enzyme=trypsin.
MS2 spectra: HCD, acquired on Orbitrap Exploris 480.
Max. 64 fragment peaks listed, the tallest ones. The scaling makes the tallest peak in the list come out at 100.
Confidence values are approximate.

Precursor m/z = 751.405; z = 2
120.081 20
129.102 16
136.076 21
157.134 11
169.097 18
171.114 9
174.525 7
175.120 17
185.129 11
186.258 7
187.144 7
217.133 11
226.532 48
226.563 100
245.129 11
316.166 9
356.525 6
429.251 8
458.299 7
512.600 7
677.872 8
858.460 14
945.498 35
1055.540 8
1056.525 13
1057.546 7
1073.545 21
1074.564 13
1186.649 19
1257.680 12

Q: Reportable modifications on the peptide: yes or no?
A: No reportable modification.

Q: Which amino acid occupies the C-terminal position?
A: Arginine, i.e. R.

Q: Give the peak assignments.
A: 175.120 y1 +R, 458.299 y4 +VLA, 858.460 y8, 945.498 y9 +S, 1073.545 y10 +Q, 1186.649 y11 +L, 1257.680 y12 +A, 677.872 y13++ +P, 245.129 b2 +FP, 316.166 b3 +A, 429.251 b4 +L, 1055.540 y10-H2O, 1056.525 y10-NH3, 217.133 a2, 157.134 internal-AL-CO, 169.097 internal-PA, 185.129 internal-AL, 120.081 immonium F

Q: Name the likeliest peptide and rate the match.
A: FPALQSGEVDVLAR (prob. 99%)

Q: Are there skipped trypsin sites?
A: The peptide contains none.

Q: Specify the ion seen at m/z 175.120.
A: The ion observed at m/z 175.120 is y1. It represents the last residue (R), charge 1+.

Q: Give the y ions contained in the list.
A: y1, y4, y8, y9, y10, y11, y12 and y13.